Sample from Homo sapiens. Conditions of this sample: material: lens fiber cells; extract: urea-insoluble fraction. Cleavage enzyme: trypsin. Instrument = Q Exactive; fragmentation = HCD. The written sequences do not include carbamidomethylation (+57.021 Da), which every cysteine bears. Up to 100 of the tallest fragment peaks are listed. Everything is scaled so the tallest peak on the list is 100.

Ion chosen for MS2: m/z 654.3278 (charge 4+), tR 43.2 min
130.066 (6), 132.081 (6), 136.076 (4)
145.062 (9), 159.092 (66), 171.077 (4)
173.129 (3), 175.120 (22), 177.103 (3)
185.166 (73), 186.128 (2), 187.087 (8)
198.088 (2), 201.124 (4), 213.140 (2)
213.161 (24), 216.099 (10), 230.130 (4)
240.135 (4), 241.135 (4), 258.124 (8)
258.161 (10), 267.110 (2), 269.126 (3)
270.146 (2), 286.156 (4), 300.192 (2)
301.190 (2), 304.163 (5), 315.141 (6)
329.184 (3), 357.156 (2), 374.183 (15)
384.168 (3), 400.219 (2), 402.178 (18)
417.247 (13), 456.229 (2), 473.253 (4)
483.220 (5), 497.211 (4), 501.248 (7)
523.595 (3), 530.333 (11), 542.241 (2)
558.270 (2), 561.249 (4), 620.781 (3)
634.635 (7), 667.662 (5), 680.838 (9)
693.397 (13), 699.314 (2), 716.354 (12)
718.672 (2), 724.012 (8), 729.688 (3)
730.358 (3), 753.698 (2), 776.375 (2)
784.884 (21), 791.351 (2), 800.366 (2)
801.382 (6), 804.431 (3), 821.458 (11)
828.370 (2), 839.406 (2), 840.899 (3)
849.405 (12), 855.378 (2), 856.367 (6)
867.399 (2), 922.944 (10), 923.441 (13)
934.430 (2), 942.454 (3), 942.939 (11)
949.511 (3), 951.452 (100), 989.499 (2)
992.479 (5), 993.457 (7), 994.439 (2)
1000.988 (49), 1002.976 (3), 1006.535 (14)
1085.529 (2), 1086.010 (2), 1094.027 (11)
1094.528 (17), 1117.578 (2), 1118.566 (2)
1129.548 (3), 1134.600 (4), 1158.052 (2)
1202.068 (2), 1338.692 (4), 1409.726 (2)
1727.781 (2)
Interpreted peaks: no assignments
Likeliest peptide: no reliable match